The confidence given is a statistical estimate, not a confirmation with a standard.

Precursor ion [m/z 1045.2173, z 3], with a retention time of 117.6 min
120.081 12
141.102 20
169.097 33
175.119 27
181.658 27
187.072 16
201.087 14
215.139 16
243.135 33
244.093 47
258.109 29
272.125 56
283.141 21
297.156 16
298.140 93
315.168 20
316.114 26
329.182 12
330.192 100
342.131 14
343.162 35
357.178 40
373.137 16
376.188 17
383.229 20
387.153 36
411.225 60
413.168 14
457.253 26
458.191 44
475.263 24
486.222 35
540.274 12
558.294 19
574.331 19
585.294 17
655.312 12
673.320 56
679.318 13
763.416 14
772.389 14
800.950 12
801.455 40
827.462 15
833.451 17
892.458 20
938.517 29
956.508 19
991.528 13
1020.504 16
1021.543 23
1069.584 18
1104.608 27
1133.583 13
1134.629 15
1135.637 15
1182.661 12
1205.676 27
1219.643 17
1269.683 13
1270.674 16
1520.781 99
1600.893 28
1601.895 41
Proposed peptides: {"VDGAIELPAELFDVPANIALM(ox)HQVVTAQR": 0.90}
Mods: oxidation on M21 | Chemical formula: C139H225N37O43S | Share of listed intensity explained: 24% | Bonds covered: 9 of 28 | From protein: Large ribosomal subunit protein uL4 (rplD, P9WH85) | Protein positions: 20-48
Fragment assignments:
mz,ion
120.08,immonium F
175.12,y1
272.13,b3
315.17,a4
343.16,b4
457.25,y4-H2O
475.26,y4
574.33,y5
585.29,b6
801.46,y7
938.52,y8
1205.68,y11-CH4SO
1269.68,y11
1600.89,y15-CH4SO
1601.90,y15-CH4SO 13C
Apparently also in the isolation window: DAEAAIPGFDLVEITTC(cam)LR [z=2] - b2 187.07, b3 316.11, b4 387.15, b5 458.19, y6 763.42, y7 892.46, y8 991.53, y9 1104.61, y10 1219.64, y13 1520.78

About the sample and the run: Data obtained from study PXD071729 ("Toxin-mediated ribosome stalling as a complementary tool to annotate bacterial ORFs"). The sample material stems from Mycobacterium tuberculosis H37Rv. Digestion was done with trypsin. Tandem mass spectra were obtained on Orbitrap Eclipse.